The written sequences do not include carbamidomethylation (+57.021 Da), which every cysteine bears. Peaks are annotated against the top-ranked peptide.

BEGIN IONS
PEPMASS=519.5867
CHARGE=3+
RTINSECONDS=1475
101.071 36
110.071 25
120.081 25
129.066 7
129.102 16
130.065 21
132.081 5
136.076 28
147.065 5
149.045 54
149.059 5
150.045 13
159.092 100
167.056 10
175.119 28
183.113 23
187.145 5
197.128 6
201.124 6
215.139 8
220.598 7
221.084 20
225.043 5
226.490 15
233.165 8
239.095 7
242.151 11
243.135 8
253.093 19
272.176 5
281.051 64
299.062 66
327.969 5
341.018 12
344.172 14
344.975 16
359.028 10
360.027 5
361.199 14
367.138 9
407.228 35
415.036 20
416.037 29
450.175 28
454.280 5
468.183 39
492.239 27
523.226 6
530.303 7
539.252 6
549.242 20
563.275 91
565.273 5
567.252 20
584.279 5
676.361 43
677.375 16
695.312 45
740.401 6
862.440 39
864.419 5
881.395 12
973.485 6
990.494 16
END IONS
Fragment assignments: 175.119: y_1 +R, 361.199: y_2 +W, 492.239: y_3 +M, 563.275: y_4 +A, 676.361: y_5 +L, 862.440: y_6 +W, 990.494: y_7 +Q, 253.093: b_2 +HD, 367.138: b_3 +N, 468.183: b_4 +T, 567.252: b_5 +V, 695.312: b_6 +Q, 881.395: b_7 +W, 344.172: y_2-NH3, 450.175: b_4-H2O, 549.242: b_5-H2O, 183.113: int(TV-H2O), 201.124: int(TV), 101.071: Imm-Q, 110.071: Imm-H, 159.092: Imm-W
Assignment: HDNTVQWLAMWR
Est. probability: 0.99
Modifications: none | Chemical formula: C70H101N21O18S | Calculated monoisotopic mass: 1555.7354 Da | Precursor error: +1.8 ppm | Bond coverage: 10 of 11 | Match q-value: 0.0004 | Protein: DNA topoisomerase 1 (TOP1, P04786) | Organism: Saccharomyces cerevisiae | Order taken from the database: H1-D2

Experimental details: The biological source of the sample is Saccharomyces cerevisiae. Recorded for this sample: strain: W303 background; material: cell extract immunoprecipitate; time: mid S-phase; extract: IgG immunoprecipitation, gel lane cut into 40 slices. Digestion enzyme: trypsin. Spectra were acquired on Orbitrap Exploris 480.